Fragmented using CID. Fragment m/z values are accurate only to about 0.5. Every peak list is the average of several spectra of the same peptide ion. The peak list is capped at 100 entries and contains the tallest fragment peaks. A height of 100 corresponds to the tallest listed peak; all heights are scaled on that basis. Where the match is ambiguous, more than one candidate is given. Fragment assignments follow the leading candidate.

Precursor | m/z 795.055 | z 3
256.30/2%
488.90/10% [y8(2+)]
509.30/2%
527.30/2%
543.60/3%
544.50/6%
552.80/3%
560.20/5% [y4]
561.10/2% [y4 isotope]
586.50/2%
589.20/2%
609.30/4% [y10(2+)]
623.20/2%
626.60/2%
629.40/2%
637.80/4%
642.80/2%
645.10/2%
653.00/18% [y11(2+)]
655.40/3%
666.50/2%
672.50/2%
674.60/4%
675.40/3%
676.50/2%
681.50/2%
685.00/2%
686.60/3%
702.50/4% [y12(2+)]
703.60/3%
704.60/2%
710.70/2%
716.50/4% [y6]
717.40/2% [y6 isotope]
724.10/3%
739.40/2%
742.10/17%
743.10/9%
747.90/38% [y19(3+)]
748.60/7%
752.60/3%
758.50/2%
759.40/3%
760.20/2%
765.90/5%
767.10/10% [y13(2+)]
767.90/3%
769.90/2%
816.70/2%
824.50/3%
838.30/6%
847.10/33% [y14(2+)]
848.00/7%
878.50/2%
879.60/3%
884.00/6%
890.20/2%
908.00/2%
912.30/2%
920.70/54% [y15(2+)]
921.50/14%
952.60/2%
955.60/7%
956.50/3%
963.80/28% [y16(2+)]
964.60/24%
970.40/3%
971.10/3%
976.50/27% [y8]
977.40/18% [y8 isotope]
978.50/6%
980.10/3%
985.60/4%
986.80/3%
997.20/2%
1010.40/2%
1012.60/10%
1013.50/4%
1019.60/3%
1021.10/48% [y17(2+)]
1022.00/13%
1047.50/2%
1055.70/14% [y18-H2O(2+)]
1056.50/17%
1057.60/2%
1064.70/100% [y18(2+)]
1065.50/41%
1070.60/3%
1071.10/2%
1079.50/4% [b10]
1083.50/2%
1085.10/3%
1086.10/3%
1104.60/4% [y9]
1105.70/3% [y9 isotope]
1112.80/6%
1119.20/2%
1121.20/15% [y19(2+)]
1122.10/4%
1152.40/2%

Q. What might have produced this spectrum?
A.
1. AAISNSFC[Carbamidomethyl]EVSLQPYGVFTHR (confidence 99%)

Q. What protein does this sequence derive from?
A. N-acetyl-gamma-glutamyl-phosphate reductase (argC, P11446), residues 193 to 213.

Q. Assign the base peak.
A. The peak at m/z 1064.70 is y18(2+): the last 18 residues (SNSFCEVSLQPYGVFTHR), charge 2+.

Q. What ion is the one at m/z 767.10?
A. Identity of m/z 767.10: y13(2+) - the last 13 residues (EVSLQPYGVFTHR), charge 2+.